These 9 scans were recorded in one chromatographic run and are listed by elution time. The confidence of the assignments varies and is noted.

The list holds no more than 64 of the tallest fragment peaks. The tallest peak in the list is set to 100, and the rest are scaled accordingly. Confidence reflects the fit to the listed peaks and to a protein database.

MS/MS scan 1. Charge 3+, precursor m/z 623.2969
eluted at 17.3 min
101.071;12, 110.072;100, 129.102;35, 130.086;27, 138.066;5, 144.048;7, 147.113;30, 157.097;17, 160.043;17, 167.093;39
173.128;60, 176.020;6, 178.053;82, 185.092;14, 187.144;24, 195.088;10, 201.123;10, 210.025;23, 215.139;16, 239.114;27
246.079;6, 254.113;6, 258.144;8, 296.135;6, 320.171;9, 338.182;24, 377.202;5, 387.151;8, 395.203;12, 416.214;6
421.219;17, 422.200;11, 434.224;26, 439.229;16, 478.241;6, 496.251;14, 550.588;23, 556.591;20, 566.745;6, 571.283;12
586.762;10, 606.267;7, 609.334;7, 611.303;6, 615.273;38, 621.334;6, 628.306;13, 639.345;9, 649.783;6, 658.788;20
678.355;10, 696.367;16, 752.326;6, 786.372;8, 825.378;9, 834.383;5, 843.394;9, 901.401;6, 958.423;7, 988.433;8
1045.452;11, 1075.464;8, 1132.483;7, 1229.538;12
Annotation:
y1 +K	147.11
y3 +TE	377.20
y4 +G	434.22
y5 +H[+57.0215]	628.31
y7 +SQ	843.39
y7(2+)	422.20
y8 +D	958.42
y9 +S	1045.45
y10 +S	1132.48
y10(2+)	566.75
y11 +P	1229.54
y11(2+)	615.27
y12(2+) +S	658.79
y15(2+) +HTL	834.38
y15(3+)	556.59
b2 +TV	201.12
b3 +H	338.18
b4 +T	439.23
b6 +LS	639.35
y1-H2O	129.10
y1-NH3	130.09
y2-H2O	258.14
y4-H2O	416.21
y7-H2O	825.38
y11-H2O(2+)	606.27
y12-H2O(2+)	649.78
b4-H2O	421.22
b6-H2O	621.33
a2	173.13
int. SP-CO	157.10
int. SP	185.09
int. TL-CO	187.14
int. TL	215.14
int. HT	239.11
int. PSSD	387.15
imm. Q	101.07
imm. H	110.07
Sequence: TVHTLSPSSDSQH[+57.0215]GTEK
Confidence: 0.70

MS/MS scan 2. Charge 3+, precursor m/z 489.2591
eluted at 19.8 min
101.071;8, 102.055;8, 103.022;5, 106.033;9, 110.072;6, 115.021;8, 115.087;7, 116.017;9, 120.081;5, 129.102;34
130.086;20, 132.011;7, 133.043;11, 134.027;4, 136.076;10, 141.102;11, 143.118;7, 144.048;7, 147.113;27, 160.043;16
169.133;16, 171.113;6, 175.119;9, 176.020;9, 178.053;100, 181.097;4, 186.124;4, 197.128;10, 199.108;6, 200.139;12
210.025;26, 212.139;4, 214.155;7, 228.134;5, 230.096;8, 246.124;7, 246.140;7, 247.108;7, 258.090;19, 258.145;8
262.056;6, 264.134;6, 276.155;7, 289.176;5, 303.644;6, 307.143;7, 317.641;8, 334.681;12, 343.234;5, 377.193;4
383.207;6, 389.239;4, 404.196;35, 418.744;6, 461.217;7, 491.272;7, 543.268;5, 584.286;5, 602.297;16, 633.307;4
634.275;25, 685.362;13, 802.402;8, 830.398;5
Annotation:
y1 +K	147.11
y2 +C[+57.0215]	307.14
y3 +P	404.20
y5 +PT	602.30
b1 +[+57.0215]-K	186.12
b5(2+)	334.68
b6(2+) +P	383.21
y1-H2O	129.10
y1-NH3	130.09
y5-H2O	584.29
imm. C(cam)	133.04
Sequence: [+57.0215]-KKPC[+57.0215]PPVPTPC[+57.0215]K
Confidence: 0.45
Alternatives: K[+57.0215]KPC[+57.0215]PPVPTPC[+57.0215]K (prob. 0.20); KK[+57.0215]PC[+57.0215]PPVPTPC[+57.0215]K (prob. 0.05)

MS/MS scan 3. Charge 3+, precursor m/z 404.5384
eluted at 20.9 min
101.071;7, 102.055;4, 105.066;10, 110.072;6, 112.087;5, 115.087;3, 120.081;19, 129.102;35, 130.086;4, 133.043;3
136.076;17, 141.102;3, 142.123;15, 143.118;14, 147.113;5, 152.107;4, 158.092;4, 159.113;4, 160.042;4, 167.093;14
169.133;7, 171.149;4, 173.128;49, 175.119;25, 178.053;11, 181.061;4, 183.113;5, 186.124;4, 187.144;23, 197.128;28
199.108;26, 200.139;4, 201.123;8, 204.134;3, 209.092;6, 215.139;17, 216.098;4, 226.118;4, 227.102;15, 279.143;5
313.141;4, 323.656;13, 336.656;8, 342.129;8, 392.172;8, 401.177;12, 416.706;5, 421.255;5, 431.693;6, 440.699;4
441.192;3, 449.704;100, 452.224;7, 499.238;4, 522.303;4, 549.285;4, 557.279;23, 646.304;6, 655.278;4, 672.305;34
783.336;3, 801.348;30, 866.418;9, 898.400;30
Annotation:
y1 +R	175.12
y4 +STH[+57.0215]	557.28
y4(2+)	279.14
y5 +D	672.31
y5(2+)	336.66
y6 +E	801.35
y6(2+)	401.18
y7 +P	898.40
y7(2+)	449.70
y8(2+) +V	499.24
b2 +IT	215.14
y1-NH3	158.09
y5-NH3	655.28
y6-H2O	783.34
y6-H2O(2+)	392.17
y7-H2O(2+)	440.70
y7-NH3(2+)	441.19
b2-H2O	197.13
a2	187.14
int. TV-CO	173.13
int. TV-H2O	183.11
int. PE-CO	199.11
int. TV	201.12
int. PE-H2O	209.09
int. PE	227.10
int. PED	342.13
imm. E	102.06
imm. H	110.07
imm. R-NH3	112.09
Sequence: ITVPEDSTH[+57.0215]R
Confidence: 0.70

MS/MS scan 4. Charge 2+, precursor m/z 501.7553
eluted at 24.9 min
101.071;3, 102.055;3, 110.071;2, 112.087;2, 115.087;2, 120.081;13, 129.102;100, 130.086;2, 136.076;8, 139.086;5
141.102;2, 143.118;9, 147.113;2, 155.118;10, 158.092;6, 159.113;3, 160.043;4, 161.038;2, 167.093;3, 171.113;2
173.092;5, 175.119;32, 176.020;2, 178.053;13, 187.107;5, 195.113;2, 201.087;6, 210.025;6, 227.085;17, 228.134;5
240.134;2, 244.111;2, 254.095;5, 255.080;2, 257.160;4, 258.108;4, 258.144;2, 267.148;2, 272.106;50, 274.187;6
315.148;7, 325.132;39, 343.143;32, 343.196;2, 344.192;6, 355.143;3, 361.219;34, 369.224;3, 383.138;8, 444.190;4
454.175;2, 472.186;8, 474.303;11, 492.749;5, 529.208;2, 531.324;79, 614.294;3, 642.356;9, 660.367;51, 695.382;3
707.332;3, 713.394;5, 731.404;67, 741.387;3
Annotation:
y1 +R	175.12
y2 +V	274.19
y3 +S	361.22
y4 +I	474.30
y5 +G	531.32
y6 +E	660.37
y7 +A	731.40
b2 +C[+39.9949]K	272.11
b3 +A	343.14
b4 +E	472.19
b5 +G	529.21
y1-NH3	158.09
y2-NH3	257.16
y3-NH3	344.19
y6-H2O	642.36
y7-H2O	713.39
b2-H2O	254.10
b2-NH3	255.08
b3-H2O	325.13
b4-H2O	454.18
a2	244.11
a3	315.15
a4	444.19
parent-H2O(2+)	492.75
int. GI-CO	143.12
int. SV-CO	159.11
int. GI	171.11
int. AE-CO	173.09
int. SV	187.11
int. AE	201.09
int. GIS-H2O	240.13
int. AEG	258.11
int. GIS	258.14
imm. E	102.06
imm. R-NH3	112.09
Sequence: C[+39.9949]KAEGISVR
Confidence: 0.75

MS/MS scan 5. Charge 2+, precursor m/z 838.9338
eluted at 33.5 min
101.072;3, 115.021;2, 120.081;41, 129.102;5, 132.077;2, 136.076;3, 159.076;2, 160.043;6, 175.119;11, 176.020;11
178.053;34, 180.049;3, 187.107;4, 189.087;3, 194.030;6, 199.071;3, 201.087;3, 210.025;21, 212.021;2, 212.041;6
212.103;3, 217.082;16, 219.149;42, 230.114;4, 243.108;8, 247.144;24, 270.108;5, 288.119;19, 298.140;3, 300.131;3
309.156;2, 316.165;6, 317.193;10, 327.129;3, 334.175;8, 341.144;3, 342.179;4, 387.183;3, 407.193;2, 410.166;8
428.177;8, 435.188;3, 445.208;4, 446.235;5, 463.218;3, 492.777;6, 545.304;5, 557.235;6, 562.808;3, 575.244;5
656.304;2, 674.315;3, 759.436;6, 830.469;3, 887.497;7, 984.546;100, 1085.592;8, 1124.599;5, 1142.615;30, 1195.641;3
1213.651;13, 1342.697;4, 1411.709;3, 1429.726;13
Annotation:
y1 +R	175.12
y3 +AA	317.19
y4 +E	446.24
y5 +V	545.30
y7 +TI	759.44
y8 +A	830.47
y9 +G	887.50
y10 +P	984.55
y10(2+)	492.78
y11 +T	1085.59
y12 +G	1142.62
y13 +A	1213.65
y14 +E	1342.70
y15 +S	1429.73
b2 +FV	247.14
b3 +S	334.18
b4 +E	463.22
y12-H2O	1124.60
y12-H2O(2+)	562.81
y13-H2O	1195.64
y15-H2O	1411.71
b3-H2O	316.17
b4-H2O	445.21
b7-H2O	674.32
a2	219.15
int. GT	159.08
int. VS	187.11
int. SE-CO	189.09
int. SE-H2O	199.07
int. EA	201.09
int. AGT-H2O	212.10
int. SE	217.08
int. AGT	230.11
int. SEA-H2O	270.11
int. SEA	288.12
imm. F	120.08
Sequence: FVSEAGTPGATIVEAAR selected as M+1
Confidence: 0.99
Molecular formula: C73H118N20O25
Theoretical neutral mass: 1674.8577 Da
Bonds covered: 13 of 16

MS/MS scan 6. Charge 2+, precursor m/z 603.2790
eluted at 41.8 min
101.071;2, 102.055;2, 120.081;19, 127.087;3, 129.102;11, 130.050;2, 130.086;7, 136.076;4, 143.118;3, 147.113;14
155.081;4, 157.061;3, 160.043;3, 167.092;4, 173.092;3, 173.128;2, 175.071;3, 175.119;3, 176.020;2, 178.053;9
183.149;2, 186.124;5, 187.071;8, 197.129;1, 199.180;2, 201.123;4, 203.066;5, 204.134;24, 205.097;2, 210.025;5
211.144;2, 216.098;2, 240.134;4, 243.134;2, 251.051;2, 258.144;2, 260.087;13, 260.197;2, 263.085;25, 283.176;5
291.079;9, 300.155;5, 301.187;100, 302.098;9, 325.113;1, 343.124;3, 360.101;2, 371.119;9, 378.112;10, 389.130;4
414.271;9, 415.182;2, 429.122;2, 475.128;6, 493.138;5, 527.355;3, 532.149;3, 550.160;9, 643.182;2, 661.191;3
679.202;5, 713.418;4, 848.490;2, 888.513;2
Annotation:
y1 +K	147.11
y2 +G	204.13
y3 +P	301.19
y4 +L	414.27
y5 +L	527.36
y7 +GE	713.42
b2 +C[+39.9949]F	291.08
b3 +S	378.11
b4 +D	493.14
b5 +G	550.16
b6 +E	679.20
y1-H2O	129.10
y1-NH3	130.09
y2-H2O	186.12
y3-H2O	283.18
b3-H2O	360.10
b4-H2O	475.13
b5-H2O	532.15
b6-H2O	661.19
a2	263.09
int. PG-CO	127.09
int. PG	155.08
int. SD-CO	175.07
int. LP-CO	183.15
int. GE	187.07
int. SD	203.07
int. LP	211.14
int. EL	243.13
int. SDG	260.09
int. GEL	300.16
int. DGE	302.10
int. SDGE	389.13
int. DGEL	415.18
imm. E	102.06
imm. F	120.08
Sequence: C[+39.9949]FSDGELLPGK
Confidence: 0.75

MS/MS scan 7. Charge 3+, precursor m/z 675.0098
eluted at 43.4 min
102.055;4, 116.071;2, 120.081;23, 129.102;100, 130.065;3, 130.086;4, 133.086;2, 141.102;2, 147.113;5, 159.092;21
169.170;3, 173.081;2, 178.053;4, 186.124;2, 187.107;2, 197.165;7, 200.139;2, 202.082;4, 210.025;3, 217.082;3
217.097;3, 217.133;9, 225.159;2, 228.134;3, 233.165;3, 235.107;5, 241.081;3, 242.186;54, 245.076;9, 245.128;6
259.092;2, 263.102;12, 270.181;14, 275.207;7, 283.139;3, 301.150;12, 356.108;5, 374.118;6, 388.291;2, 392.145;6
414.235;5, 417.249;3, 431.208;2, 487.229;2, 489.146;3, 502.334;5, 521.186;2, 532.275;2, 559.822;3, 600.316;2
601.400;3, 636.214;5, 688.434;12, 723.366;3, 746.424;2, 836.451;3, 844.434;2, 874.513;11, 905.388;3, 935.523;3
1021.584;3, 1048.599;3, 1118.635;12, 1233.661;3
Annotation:
y1 +K	147.11
y2 +K	275.21
y3 +I	388.29
y4 +N	502.33
y5 +V	601.40
y6 +S	688.43
y7 +W	874.51
y8 +F	1021.58
y9 +P	1118.64
y9(2+)	559.82
y10 +D	1233.66
b2 +[+57.0215]-VL	270.18
b3 +F	417.25
b4 +D	532.28
b7 +EED	905.39
y1-NH3	130.09
a1	129.10
a2	242.19
int. SV	187.11
int. NI-CO	200.14
int. DE-CO	217.08
int. PF-CO	217.13
int. NI	228.13
int. FD-CO	235.11
int. EE-H2O	241.08
int. DE	245.08
int. PF	245.13
int. EE	259.09
int. FD	263.10
int. SVN-H2O	283.14
int. SVN	301.15
int. DEE-H2O	356.11
int. DEE	374.12
int. FDE	392.15
int. SVNI	414.24
int. PFW	431.21
int. WSVN	487.23
int. DEED	489.15
int. FDEE	521.19
imm. E	102.06
imm. F	120.08
imm. W	159.09
Sequence: [+57.0215]-VLFDEEDPFWSVNIKK
Confidence: 0.70

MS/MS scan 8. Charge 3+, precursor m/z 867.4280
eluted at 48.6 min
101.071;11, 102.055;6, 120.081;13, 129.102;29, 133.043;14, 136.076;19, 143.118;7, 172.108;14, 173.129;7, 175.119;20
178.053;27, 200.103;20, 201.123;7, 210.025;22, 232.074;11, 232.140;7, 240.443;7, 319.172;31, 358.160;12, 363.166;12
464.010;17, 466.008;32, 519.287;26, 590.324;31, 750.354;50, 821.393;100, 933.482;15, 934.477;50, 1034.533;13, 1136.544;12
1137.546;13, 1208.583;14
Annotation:
y1 +R	175.12
y2 +G	232.14
y3 +S	319.17
y7	750.35
y8 +A	821.39
y9 +I	934.48
b9	933.48
b10 +T	1034.53
int. SI-CO	173.13
int. SI	201.12
int. AC[+57.0215]	232.07
int. LED	358.16
imm. E	102.06
imm. C(cam)	133.04
Sequence: KTTTSAETLTC[+57.0215]LEDLIAC[+57.0215]ASISGR selected as M+2
Confidence: 0.90
Molecular formula: C106H184N30O41S2
Theoretical neutral mass: 2597.2677 Da
Bonds covered: 8 of 23
Protein: CTCK domain-containing protein (BOX15_Mlig003285g2, A0A267DH00)

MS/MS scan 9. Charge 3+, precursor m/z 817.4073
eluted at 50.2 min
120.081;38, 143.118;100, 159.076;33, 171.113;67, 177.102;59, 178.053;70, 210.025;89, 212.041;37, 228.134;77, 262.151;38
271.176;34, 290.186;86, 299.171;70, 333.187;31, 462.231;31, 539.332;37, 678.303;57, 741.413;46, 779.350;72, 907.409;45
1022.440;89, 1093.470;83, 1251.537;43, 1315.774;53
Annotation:
y2 +SR	262.15
y3 +A	333.19
y4 +E	462.23
y6 +SE	678.30
y7 +T	779.35
y8 +Q	907.41
y9 +D	1022.44
y10 +A	1093.47
y12 +SA	1251.54
b2 +AV	171.11
b3 +G	228.13
b4 +A	299.17
b8	741.41
a2	143.12
a4	271.18
int. AS	159.08
Sequence: AVGAVETLVSSLASAADQTSEEASR selected as M+1
Confidence: 0.99
Molecular formula: C100H169N29O42
Theoretical neutral mass: 2448.1980 Da
Bonds covered: 13 of 24
Protein: PCI domain-containing protein (A0A1I8JIN2)

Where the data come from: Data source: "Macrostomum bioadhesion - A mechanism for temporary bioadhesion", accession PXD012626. The sample was sourced from Macrostomum lignano. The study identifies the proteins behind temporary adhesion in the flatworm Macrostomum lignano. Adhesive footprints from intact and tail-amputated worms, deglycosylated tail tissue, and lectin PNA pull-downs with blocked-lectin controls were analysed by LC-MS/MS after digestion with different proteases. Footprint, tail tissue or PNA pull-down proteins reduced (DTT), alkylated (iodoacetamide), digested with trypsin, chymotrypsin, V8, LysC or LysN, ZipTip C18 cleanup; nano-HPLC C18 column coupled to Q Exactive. The sample: strain: DV1; material: adhesive footprints. The peptides come from proteins digested with trypsin. Spectra from Q Exactive, fragmentation method HCD.